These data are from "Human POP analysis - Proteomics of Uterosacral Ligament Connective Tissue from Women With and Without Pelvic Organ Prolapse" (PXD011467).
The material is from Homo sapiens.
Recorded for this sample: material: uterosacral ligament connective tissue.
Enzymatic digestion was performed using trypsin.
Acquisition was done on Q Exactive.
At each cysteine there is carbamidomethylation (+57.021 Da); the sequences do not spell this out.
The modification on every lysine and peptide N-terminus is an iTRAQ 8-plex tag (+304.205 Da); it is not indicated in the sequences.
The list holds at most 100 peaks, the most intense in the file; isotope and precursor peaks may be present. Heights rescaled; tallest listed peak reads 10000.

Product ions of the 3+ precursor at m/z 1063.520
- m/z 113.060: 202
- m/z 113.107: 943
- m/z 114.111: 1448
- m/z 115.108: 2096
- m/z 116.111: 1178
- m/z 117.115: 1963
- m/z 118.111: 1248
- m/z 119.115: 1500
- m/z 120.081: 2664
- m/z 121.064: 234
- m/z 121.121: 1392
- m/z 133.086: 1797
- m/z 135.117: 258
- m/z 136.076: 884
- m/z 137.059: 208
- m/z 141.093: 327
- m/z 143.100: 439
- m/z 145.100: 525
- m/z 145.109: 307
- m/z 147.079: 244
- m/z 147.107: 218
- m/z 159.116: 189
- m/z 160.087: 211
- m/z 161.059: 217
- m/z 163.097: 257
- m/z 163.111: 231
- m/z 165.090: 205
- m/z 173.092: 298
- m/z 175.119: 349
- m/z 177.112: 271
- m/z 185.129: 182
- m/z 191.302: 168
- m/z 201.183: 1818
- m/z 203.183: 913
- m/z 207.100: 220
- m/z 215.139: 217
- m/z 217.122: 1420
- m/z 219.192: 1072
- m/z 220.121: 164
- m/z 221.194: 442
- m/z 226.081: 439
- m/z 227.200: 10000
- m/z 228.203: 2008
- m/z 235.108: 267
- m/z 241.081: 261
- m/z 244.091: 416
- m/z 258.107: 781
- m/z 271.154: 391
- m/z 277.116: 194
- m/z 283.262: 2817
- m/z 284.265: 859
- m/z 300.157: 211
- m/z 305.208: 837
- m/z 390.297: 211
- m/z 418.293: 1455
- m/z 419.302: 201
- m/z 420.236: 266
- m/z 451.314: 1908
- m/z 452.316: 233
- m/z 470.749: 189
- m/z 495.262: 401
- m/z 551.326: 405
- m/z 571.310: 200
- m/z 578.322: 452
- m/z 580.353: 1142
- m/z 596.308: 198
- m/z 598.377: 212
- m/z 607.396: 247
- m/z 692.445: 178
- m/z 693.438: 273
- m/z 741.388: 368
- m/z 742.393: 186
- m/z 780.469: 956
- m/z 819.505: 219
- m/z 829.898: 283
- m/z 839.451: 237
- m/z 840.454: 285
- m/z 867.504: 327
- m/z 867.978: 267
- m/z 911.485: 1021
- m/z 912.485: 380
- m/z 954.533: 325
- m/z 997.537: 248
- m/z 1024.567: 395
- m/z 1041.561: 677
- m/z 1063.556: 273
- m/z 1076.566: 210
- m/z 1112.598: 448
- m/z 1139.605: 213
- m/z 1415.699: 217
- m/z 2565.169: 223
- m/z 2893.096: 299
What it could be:
1. LCYVALDFEQEMAMAASSSSLEK	almost certain
Backbone bonds with an ion: 16 of 22; Source protein: POTE ankyrin domain family member I (POTEI, P0CG38); Taxon: Homo sapiens; Measured neutral mass: 3187.538 Da; Residues the ladder does not order: F8-E9, Q10-A15
Fragment ions:
115.108 tag reporter
117.115 tag reporter
451.314 y1
119.115 tag reporter
418.293 b1
114.111 tag reporter
121.121 tag reporter
118.111 tag reporter
116.111 tag reporter
580.353 y2
911.485 b5
780.469 y4
113.107 tag reporter
136.076 imm Y
305.208 intact tag
1041.561 y7
578.322 b2
1112.598 y8
1024.567 b6
912.485 b5 13C
741.388 b3
867.504 y5
954.533 y6
840.454 b4
693.438 y3
452.316 y1 13C
1415.699 b9
1139.605 b7
390.297 a1
742.393 b3 13C